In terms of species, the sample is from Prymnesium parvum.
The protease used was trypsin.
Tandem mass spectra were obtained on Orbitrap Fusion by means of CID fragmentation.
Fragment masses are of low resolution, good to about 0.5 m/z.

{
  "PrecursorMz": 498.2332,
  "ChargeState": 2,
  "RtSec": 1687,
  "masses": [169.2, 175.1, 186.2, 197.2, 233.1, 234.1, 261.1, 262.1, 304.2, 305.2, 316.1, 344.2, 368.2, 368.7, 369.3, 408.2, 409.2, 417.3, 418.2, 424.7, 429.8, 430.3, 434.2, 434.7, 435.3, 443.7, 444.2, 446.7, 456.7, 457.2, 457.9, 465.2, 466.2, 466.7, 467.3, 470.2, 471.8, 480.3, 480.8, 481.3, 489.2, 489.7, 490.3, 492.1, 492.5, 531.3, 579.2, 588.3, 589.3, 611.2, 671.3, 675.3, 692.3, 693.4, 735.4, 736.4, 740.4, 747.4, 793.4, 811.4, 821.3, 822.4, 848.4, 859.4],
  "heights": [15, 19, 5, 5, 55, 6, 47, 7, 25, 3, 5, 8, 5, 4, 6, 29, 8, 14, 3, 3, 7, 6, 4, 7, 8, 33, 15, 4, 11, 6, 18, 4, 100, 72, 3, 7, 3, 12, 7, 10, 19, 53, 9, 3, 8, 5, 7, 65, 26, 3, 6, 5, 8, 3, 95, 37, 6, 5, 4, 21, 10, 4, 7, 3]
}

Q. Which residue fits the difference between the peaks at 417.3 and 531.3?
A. They sit 114.0 apart, and that matches asparagine (N) (residue mass 114.0).

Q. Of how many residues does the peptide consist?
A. The peptide is 8 residues long.

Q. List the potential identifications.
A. M(ox)LM(ox)GNLER - 0.99

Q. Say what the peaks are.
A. y1 at 175.1, y2 at 304.2, y3 at 417.3, y4 at 531.3, y5 at 588.3, y6 at 735.4, y6++ at 368.2, y7 at 848.4, y7++ at 424.7, b2 at 261.1, b3 at 408.2, b4 at 465.2, b5 at 579.2, b6 at 692.3, b7 at 821.3, b6-NH3 at 675.3, a2 at 233.1, prec-H2O++ at 489.7, b3 isotope at 409.2, y3 isotope at 418.2, y5 isotope at 589.3, b6 isotope at 693.4, y6 isotope at 736.4, b7 isotope at 822.4

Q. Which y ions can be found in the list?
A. y1, y2, y3, y4, y5, y6 and y7.

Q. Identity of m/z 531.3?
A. m/z 531.3 is due to y4, that is, the last 4 residues (NLER), charge 1+.